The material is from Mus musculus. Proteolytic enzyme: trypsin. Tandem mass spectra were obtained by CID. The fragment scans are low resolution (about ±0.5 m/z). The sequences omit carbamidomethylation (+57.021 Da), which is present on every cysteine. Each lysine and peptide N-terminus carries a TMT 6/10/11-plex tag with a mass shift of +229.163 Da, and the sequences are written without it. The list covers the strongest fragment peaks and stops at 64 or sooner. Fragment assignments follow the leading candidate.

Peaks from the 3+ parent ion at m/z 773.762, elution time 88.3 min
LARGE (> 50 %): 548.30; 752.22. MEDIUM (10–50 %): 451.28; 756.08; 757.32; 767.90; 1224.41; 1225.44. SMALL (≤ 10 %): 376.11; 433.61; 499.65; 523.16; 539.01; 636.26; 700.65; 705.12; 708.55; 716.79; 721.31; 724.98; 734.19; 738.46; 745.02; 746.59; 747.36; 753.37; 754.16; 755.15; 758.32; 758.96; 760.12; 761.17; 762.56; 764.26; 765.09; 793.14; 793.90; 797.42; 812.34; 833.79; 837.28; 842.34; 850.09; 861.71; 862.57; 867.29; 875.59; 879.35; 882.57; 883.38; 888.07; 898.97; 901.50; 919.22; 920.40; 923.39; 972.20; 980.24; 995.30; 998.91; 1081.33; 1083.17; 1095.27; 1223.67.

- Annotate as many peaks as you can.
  {"y1 +K": 376.11, "y2 +F": 523.16, "y3 +L": 636.26, "y4 +Q": 764.26, "y5 +H": 901.50, "y5^2": 451.28, "y7^2 +PP": 548.30, "y13^2": 923.39, "b5": 867.29, "b6 +Q": 995.30, "b8 +ND": 1224.41, "b12^2": 842.34, "b13^2 +L": 898.97, "b10-18^2": 700.65, "b8 13C": 1225.44}

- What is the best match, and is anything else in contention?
  MLFFVQNDPPHQLFK (near certain, 99%)

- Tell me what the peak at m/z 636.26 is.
  The peak at m/z 636.26 is assigned to y3, which represents the last 3 residues (LFK), charge 1+.

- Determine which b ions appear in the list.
  b5, b6, b8, b12 and b13.

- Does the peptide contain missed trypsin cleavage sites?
  Missed cleavages: none.

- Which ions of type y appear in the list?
  y1, y2, y3, y4, y5, y7 and y13.